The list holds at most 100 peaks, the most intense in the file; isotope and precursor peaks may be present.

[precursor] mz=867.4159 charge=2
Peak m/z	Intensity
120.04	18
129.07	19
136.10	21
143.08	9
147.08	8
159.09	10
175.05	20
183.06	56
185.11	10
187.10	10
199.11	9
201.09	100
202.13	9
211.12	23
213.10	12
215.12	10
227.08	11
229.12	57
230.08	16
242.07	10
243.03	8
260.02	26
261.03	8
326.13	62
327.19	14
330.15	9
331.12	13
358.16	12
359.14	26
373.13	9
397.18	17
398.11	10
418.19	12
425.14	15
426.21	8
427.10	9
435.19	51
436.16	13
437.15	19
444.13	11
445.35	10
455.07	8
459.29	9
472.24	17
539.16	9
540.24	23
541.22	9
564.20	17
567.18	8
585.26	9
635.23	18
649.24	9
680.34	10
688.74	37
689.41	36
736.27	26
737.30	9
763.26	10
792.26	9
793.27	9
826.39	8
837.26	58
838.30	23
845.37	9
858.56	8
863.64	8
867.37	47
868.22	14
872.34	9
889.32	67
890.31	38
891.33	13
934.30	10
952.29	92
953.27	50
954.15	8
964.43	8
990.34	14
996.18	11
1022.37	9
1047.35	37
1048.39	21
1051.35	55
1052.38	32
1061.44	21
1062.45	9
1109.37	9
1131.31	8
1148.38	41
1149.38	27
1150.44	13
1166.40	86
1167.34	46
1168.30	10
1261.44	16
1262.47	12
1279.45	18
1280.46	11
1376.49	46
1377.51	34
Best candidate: DLEPLDVDTTAEPYR
ID confidence: 99%
Chemical formula: C75H116N18O29 | Calculated mass: 1732.8156 Da | Precursor error: +1.0 ppm | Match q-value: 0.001 | Organism: Exaiptasia diaphana | Stretches of unproven order: D1-L2, P13-Y14
Fragment annotation:
ion	m/z
y1	175.05
y3	435.19
y4	564.20
y5	635.23
y6	736.27
y7	837.26
y8	952.29
y9	1051.35
y10	1166.40
y11	1279.45
y12	1376.49
y12^2	688.74
b2	229.12
b3	358.16
b4	455.07
y8-H2O	934.30
y11-H2O	1261.44
b4-H2O	437.15
a2	201.09
a4	427.10
a5	540.24
precursor-H2O^2	858.56
y3 M+1	436.16
y6 M+1	737.30
y7 M+1	838.30
y8 M+1	953.27
y9 M+1	1052.38
y10 M+1	1167.34
y11 M+1	1280.46
y12 M+1	1377.51

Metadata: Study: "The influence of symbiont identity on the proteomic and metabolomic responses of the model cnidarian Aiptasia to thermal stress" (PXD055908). Taxonomy: Exaiptasia diaphana. Sample conditions: material: host tissue fraction (symbionts removed). Digestion enzyme: trypsin. Instrument = Orbitrap Fusion Lumos; fragmentation = HCD. Fragments were measured at unit resolution, so match them within 0.5 m/z.